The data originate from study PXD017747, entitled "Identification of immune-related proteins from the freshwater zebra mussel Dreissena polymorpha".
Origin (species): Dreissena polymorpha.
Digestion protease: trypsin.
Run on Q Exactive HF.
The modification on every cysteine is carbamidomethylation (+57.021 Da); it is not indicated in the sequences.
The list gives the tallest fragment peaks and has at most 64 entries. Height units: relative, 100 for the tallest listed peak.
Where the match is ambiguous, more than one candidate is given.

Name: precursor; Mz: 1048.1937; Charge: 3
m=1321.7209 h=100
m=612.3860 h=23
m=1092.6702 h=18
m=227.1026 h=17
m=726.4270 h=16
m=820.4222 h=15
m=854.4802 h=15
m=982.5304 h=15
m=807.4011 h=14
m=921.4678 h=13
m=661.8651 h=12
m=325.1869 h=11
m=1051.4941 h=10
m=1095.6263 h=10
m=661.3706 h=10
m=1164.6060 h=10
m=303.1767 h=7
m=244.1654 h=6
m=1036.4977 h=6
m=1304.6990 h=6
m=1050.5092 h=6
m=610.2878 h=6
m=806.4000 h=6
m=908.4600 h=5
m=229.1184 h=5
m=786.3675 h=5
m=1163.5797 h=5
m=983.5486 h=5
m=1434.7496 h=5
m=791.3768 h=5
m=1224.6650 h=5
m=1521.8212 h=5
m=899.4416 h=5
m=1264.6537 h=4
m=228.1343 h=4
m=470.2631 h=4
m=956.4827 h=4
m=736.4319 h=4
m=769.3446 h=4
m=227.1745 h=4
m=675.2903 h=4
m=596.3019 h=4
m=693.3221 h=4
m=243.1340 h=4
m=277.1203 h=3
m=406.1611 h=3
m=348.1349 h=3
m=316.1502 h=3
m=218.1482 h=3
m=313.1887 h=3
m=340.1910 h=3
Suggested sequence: LDLDNSGALSVEEFMSLPELQQNPLVQR 90%
Mods: none; Calculated monoisotopic mass: 3141.5652 Da; Order not shown by the fragments: L1-D2, L3-A8, S10-M15, S16-L17, P24-V26, Q27-R28
Peak assignments: {"y2+": 303.1767, "y5+": 612.3860, "y6+": 726.4270, "y7+": 854.4802, "y8+": 982.5304, "y9+": 1095.6263, "y10+": 1224.6650, "y11+": 1321.7209, "y11++": 661.3706, "y13+": 1521.8212, "b2+": 229.1184, "b8+": 786.3675, "b9+": 899.4416, "y11-NH3+": 1304.6990, "y16-NH3++": 956.4827, "b8-NH3+": 769.3446, "internal-PE": 227.1026, "internal-VQ": 228.1343, "internal-EL": 243.1340, "internal-EF": 277.1203, "internal-SVE": 316.1502, "internal-NPL": 325.1869, "internal-EEF": 406.1611, "internal-PELQQ": 596.3019}